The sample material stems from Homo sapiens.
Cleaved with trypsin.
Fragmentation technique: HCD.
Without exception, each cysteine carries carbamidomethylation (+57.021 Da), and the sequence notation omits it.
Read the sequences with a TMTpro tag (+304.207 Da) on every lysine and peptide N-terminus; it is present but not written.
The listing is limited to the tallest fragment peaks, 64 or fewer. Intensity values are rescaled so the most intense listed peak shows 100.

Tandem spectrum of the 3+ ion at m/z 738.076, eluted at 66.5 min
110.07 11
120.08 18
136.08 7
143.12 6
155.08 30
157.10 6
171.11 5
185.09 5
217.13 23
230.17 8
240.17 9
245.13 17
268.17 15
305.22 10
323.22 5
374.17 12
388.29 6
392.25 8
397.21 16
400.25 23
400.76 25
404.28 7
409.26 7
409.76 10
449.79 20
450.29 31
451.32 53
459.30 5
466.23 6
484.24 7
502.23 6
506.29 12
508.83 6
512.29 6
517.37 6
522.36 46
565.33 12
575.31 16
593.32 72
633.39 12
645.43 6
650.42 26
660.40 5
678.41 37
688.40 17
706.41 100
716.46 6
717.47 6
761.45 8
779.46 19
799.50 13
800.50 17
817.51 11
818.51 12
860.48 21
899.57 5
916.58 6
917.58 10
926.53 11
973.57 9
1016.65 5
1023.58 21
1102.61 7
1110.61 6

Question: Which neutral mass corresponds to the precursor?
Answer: Using (m/z − 1.00728) × 3, the mass is 2211.206 Da.

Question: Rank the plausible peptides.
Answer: SNSIPGIESPFEQAK (99%)

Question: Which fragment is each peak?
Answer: 451.32: y1 +K | 522.36: y2 +A | 650.42: y3 +Q | 779.46: y4 +E | 926.53: y5 +F | 1023.58: y6 +P | 512.29: y6++ | 1110.61: y7 +S | 392.25: b1 +S | 506.29: b2 +N | 593.32: b3 +S | 706.41: b4 +I | 860.48: b6 +PG | 973.57: b7 +I | 1102.61: b8 +E | 633.39: y3-NH3 | 761.45: y4-H2O | 575.31: b3-H2O | 688.40: b4-H2O | 565.33: a3 | 678.41: a4 | 143.12: internal GI-CO | 155.08: internal PG | 157.10: internal SP-CO | 171.11: internal GI | 185.09: internal SP | 217.13: internal PF-CO | 245.13: internal PF | 268.17: internal IPG | 374.17: internal PFE | 397.21: internal PGIE | 484.24: internal PGIES | 502.23: internal PFEQ | 120.08: F immonium | 305.22: tag ion

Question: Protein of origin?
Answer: X-ray repair cross-complementing protein 5 (XRCC5, P13010), residues 21 to 35.

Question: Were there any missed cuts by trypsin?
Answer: It has none.